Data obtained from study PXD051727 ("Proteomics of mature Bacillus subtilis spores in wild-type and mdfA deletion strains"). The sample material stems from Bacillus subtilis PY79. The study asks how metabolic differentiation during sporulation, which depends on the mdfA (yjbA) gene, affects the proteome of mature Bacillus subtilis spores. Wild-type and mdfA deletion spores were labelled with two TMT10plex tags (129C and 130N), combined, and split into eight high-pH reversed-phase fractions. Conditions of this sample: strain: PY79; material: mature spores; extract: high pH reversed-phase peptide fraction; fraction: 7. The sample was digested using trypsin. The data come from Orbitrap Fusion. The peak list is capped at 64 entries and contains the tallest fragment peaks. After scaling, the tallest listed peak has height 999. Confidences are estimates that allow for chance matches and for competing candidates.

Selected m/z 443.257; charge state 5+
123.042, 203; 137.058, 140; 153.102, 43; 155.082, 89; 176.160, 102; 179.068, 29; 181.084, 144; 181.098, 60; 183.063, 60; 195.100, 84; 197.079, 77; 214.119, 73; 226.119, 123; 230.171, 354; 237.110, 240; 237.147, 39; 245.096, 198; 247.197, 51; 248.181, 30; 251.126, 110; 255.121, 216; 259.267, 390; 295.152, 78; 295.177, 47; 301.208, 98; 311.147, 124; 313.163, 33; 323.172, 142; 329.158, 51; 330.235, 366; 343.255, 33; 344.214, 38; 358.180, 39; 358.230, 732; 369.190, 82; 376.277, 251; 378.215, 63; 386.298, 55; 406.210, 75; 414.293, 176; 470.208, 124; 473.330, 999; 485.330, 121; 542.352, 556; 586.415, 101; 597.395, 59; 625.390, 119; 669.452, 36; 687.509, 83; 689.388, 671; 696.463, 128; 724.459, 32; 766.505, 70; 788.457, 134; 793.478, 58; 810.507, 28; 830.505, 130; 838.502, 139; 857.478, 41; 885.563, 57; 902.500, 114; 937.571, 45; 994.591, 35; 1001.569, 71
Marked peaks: 376.28 (y1 +K[+229.1629]); 473.33 (y2 +P); 586.42 (y3 +L); 830.51 (y5 +PM[+15.9949]); 301.21 (b1 +[+229.1629]-A); 414.29 (b2 +I); 485.33 (b3 +A); 542.35 (b4 +G); 689.39 (b5 +M[+15.9949]); 788.46 (b6 +V); 902.50 (b7 +N); 1001.57 (b8 +V); 669.45 (y4-CH4SO); 766.51 (y5-CH4SO); 625.39 (b5-CH4SO); 724.46 (b6-CH4SO); 838.50 (b7-CH4SO); 937.57 (b8-CH4SO); 994.59 (b9-CH4SO); 386.30 (a2); 226.12 (internal PGA); 323.17 (internal PGAP); 358.18 (internal PM[+15.9949]L); 470.21 (internal PGAPM[+15.9949]); 230.17 (intact tag)
Peptide candidates:
1) [+229.1629]-AIAGM[+15.9949]VNVGVPGAPM[+15.9949]LPK[+229.1629]: 0.99
Mods: a TMT 6/10/11-plex tag on the N-terminus, oxidation on M5, oxidation on M15 and a TMT 6/10/11-plex tag on K18 | Elemental formula: C93[13C]8H172N22[15N]2O26S2 | Share of listed intensity explained: 51% | Cleavages seen: 12 of 17 | Organism: Bacillus subtilis | Measured neutral mass: 2211.249 Da